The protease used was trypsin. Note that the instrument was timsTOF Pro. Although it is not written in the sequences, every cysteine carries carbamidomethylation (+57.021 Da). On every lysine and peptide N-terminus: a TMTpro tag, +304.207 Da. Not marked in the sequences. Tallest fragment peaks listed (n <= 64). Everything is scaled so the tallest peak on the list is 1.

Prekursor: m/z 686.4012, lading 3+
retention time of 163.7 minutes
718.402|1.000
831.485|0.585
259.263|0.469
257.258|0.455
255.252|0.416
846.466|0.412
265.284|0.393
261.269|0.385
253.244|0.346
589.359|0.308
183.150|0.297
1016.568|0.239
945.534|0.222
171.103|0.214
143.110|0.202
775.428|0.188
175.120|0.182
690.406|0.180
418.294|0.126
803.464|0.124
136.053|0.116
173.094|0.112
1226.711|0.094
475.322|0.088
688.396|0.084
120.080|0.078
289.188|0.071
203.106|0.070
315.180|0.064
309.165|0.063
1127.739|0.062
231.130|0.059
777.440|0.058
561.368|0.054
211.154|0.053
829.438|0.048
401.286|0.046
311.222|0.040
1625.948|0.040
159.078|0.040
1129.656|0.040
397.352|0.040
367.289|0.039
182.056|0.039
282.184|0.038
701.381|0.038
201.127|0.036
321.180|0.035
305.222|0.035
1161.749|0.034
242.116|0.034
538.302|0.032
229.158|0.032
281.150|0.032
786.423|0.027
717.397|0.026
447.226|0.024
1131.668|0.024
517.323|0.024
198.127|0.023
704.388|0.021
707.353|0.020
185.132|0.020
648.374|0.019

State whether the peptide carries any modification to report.
No modification to report.

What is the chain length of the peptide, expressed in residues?
Number of residues: 17.

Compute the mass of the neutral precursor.
With 1.00728 as the proton mass, (m/z − 1.00728) × 3 = 2056.182 Da.

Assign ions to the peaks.
- y1, 175.12
- y3, 401.29
- y6, 688.40
- y7, 775.43
- y8, 846.47
- y9, 945.53
- y10, 1016.57
- y11, 1129.66
- y12, 1226.71
- b1, 418.29
- b2, 475.32
- b3, 589.36
- b4, 718.40
- b5, 831.49
- y8-NH3, 829.44
- b4-NH3, 701.38
- a3, 561.37
- a4, 690.41

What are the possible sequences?
LGNELPLAVASTADLIR (secure)

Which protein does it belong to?
LAS1-like (S. cerevisiae) (A0A8C2N2S0), residues 65 to 81; the same sequence is also encoded elsewhere (other genes: 2).

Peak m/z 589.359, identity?
The identity of the m/z 589.359 peak is b3: the first 3 residues (LGN), charge 1+.

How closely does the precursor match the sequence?
A theoretical m/z of 686.4024 puts the error at -1.7 ppm.